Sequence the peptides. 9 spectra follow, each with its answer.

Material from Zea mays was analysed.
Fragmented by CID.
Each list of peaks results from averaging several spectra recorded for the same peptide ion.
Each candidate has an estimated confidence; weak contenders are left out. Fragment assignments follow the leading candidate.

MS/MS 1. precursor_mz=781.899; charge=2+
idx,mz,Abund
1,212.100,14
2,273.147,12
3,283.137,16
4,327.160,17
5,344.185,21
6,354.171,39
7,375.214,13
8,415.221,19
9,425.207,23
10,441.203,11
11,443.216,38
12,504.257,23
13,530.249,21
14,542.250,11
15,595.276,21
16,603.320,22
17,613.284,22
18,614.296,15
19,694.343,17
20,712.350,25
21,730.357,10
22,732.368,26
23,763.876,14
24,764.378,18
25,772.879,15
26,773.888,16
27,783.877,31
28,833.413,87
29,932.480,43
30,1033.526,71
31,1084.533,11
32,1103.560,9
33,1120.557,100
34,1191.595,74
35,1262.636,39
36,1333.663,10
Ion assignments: 375.21 is y3 +EVK; 504.26 is y4 +E; 603.32 is y5 +V; 732.37 is y6 +E; 833.41 is y7 +T; 932.48 is y8 +V; 1033.53 is y9 +T; 1120.56 is y10 +S; 1191.60 is y11 +A; 1262.64 is y12 +A; 1333.66 is y13 +A; 443.22 is b6; 530.25 is b7 +S; 730.36 is b9 +TV; 694.34 is y14-NH3(2+); 212.10 is b3-H2O; 283.14 is b4-H2O; 354.17 is b5-H2O; 425.21 is b6-H2O; 613.28 is b8-H2O; 712.35 is b9-H2O; 415.22 is a6; 772.88 is precursor-H2O(2+); 614.30 is b8-H2O isotope
Peptide candidates:
#1 ASAAAASTVTEVEEVK 0.99
Modified residues: none | Calculated monoisotopic mass: 1561.7835 Da

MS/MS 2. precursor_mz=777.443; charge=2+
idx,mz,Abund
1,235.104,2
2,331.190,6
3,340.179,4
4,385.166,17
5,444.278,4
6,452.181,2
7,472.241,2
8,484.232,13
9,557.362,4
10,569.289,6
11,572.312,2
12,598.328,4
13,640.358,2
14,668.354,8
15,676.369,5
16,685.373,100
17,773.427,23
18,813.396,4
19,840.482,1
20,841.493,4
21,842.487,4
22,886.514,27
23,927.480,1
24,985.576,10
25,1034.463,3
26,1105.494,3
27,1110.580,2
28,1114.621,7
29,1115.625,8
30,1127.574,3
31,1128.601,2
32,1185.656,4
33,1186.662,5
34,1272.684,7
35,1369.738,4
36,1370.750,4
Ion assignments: 331.19 is y3 +SPK; 444.28 is y4 +L; 557.36 is y5 +I; 773.43 is y7 +SE; 886.51 is y8 +I; 985.58 is y9 +V; 1114.62 is y10 +E; 1185.66 is y11 +A; 1272.68 is y12 +S; 1369.74 is y13 +P; 685.37 is y13(2+); 569.29 is b6; 668.35 is b7 +V; 1110.58 is b11; 676.37 is y13-H2O(2+); 640.36 is a7; 385.17 is int PSAE; 484.23 is int PSAEV; 1115.63 is y10 isotope; 1186.66 is y11 isotope; 1370.75 is y13 isotope
Peptide candidates:
#1 ALPSAEVISEILSPK 0.99
Modified residues: none | Calculated monoisotopic mass: 1552.8712 Da

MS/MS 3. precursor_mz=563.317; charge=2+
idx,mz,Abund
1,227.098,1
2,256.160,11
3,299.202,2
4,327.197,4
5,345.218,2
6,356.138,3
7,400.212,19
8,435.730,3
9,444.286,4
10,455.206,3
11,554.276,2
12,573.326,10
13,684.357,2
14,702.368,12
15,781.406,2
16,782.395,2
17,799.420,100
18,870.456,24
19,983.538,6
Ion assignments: 345.22 is y3 +VAR; 444.29 is y4 +V; 573.33 is y5 +E; 702.37 is y6 +E; 799.42 is y7 +P; 400.21 is y7(2+); 870.46 is y8 +A; 435.73 is y8(2+); 983.54 is y9 +L; 256.16 is b3 +AAL; 327.20 is b4 +A; 781.41 is b8; 684.36 is y6-H2O; 782.40 is y7-NH3; 299.20 is a4; 227.10 is int PE; 356.14 is int PEE; 455.21 is int PEEV; 554.28 is int PEEVV
Peptide candidates:
#1 AALAPEEVVAR 0.99
Modified residues: none | Calculated monoisotopic mass: 1124.6190 Da | Organism: Zea mays

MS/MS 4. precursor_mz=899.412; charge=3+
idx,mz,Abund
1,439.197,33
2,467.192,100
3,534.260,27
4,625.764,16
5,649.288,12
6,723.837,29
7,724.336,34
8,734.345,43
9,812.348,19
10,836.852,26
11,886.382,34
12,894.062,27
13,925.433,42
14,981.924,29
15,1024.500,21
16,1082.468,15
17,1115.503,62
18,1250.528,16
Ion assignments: 534.26 is y4; 649.29 is y5 +D; 812.35 is y6 +Y; 925.43 is y7 +L; 1024.50 is y8 +V; 723.84 is y12(2+); 981.92 is y17(2+); 1115.50 is y20(2+) +PGL; 467.19 is b5; 734.35 is b8 +PGL; 1250.53 is b13; 625.76 is b13(2+); 836.85 is b17(2+); 886.38 is b18(2+) +V; 439.20 is a5; 724.34 is y12(2+) isotope
Peptide candidates:
#1 ANSGHPGLPMGC(cam)APMGHVLYDEVMR 0.90
Modified residues: carbamidomethylation on C12 | Calculated monoisotopic mass: 2695.2128 Da | Organism: Zea mays

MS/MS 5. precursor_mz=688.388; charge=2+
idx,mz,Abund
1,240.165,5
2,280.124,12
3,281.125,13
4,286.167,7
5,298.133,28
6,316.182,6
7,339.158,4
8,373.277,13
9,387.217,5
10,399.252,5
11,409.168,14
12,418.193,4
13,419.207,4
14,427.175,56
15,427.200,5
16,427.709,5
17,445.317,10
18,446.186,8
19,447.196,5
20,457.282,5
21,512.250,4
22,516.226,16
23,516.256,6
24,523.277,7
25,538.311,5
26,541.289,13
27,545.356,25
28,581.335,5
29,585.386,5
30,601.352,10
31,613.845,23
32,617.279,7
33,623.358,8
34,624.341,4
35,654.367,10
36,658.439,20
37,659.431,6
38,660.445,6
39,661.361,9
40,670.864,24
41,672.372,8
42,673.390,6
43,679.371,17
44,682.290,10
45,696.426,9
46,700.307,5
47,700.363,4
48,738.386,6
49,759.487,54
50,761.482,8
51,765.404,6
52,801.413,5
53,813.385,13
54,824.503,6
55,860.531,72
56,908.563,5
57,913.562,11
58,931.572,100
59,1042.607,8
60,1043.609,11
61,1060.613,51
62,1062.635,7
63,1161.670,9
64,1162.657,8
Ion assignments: 373.28 is y3 +LLK; 545.36 is y5 +TA; 658.44 is y6 +L; 759.49 is y7 +T; 860.53 is y8 +T; 931.57 is y9 +A; 1060.61 is y10 +E; 1161.67 is y11 +T; 581.34 is y11(2+); 516.23 is b5; 617.28 is b6 +T; 913.56 is y9-H2O; 457.28 is y9-H2O(2+); 1042.61 is y10-H2O; 298.13 is b3-H2O; 427.18 is b4-H2O; 700.31 is b7-H2O; 813.39 is b8-H2O; 679.37 is precursor-H2O(2+); 316.18 is int TTL; 387.22 is int ATTL; 399.25 is int LTAL; 659.43 is y6 isotope; 1162.66 is y11 isotope
Peptide candidates:
#1 (ac)-ATTEATTLTALLK 0.99
Modified residues: acetylation on the N-terminus | Calculated monoisotopic mass: 1374.7606 Da

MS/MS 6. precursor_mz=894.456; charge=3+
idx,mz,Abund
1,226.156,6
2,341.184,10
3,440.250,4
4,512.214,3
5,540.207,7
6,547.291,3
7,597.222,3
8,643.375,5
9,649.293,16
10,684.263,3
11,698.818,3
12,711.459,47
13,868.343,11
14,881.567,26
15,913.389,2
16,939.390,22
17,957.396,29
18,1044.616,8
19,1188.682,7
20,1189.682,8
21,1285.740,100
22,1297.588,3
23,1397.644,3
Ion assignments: 711.46 is y7; 881.57 is y9 +GL; 1044.62 is y10 +Y; 1188.68 is y12 +GS; 1285.74 is y13 +P; 643.38 is y13(2+); 540.21 is b5; 597.22 is b6 +G; 684.26 is b7 +S; 957.40 is b10 +TTA; 1297.59 is b13 +PKD; 649.29 is b13(2+); 698.82 is b14(2+) +V; 868.34 is b9-H2O; 939.39 is b10-H2O; 512.21 is a5; 226.16 is int PK; 341.18 is int PKD; 440.25 is int PKDV; 1189.68 is y12 isotope
Peptide candidates:
#1 (ac)-ASSDHGSTTAPKDVPGSYGLPLVGAVR 0.90
Modified residues: acetylation on the N-terminus | Calculated monoisotopic mass: 2680.3457 Da

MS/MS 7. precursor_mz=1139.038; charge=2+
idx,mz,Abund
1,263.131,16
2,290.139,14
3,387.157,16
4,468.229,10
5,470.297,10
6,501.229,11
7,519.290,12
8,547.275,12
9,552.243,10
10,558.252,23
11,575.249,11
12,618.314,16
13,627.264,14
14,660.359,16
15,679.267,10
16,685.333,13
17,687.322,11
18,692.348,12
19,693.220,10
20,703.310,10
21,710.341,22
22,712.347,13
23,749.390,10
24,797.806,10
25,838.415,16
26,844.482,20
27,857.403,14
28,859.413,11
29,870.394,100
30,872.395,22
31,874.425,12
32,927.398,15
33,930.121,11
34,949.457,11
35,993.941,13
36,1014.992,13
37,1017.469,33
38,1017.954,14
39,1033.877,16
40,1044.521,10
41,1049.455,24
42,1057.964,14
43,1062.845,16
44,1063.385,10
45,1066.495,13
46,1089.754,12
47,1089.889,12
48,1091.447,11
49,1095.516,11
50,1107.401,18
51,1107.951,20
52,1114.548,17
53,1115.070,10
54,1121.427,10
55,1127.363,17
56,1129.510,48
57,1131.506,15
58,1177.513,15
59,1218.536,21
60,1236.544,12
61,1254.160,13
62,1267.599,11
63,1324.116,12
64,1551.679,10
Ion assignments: 290.14 is y2 +DR; 501.23 is y4 +PN; 558.25 is y5 +G; 870.39 is y9; 1017.47 is y10 +F; 1017.95 is y19(2+); 387.16 is b5; 874.43 is b9; 627.26 is y6-H2O; 1066.50 is y20-NH3(2+); 710.34 is b8-NH3; 857.40 is b9-NH3
Peptide candidates:
#1 AGNSGVQLFWEAFPAGSGPNDR 0.90
Modified residues: none | Calculated monoisotopic mass: 2276.0610 Da

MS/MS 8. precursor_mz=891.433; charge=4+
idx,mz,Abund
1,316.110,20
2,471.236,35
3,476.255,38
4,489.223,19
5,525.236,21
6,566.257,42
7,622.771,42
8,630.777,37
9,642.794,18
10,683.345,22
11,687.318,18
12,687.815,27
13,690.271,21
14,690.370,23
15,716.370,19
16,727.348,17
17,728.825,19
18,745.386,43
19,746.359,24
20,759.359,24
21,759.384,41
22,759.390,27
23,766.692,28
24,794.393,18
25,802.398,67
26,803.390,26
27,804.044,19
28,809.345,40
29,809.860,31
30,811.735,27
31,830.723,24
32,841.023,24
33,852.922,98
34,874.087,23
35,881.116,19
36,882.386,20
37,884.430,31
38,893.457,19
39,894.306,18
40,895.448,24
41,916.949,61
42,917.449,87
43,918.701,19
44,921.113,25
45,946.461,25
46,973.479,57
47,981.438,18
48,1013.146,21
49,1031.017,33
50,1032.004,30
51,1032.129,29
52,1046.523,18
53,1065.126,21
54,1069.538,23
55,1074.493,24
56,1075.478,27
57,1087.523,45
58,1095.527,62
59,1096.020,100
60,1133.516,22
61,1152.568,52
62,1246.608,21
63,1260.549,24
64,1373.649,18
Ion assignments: 802.40 is y13(2+); 852.92 is y14(2+) +T; 916.95 is y15(2+) +Q; 973.48 is y16(2+) +L; 1095.53 is y18(2+) +ED; 476.26 is b4; 1074.49 is b9; 566.26 is b10(2+) +G; 1260.55 is b11 +E; 630.78 is b11(2+); 687.32 is b12(2+) +I; 809.35 is b14(2+) +ED; 316.11 is int EGE; 471.24 is int IEDL; 687.82 is b12(2+) isotope; 809.86 is b14(2+) isotope; 917.45 is y15(2+) isotope; 1096.02 is y18(2+) isotope
Peptide candidates:
#1 ATFRPEGWEGEIEDLQTDIFVMNVERPPMR 0.90
Modified residues: none | Calculated monoisotopic mass: 3561.7021 Da

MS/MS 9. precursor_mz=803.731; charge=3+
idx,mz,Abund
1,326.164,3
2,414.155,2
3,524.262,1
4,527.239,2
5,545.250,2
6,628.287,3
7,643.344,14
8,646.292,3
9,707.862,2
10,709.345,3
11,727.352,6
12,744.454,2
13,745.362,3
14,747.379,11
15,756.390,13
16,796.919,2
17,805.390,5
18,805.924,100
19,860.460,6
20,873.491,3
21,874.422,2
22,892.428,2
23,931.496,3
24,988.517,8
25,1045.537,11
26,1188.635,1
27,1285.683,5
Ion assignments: 747.38 is y7; 860.46 is y8 +I; 931.50 is y9 +A; 988.52 is y10 +G; 1045.54 is y11 +G; 545.25 is b6; 646.29 is b7 +T; 745.36 is b8 +V; 892.43 is b9 +F; 414.16 is b5-H2O; 527.24 is b6-H2O; 628.29 is b7-H2O; 727.35 is b8-H2O; 874.42 is b9-H2O
Peptide candidates:
#1 DGTGTLTVFTNEQGGAIDDSVIAK 0.90
Modified residues: none | Calculated monoisotopic mass: 2408.1707 Da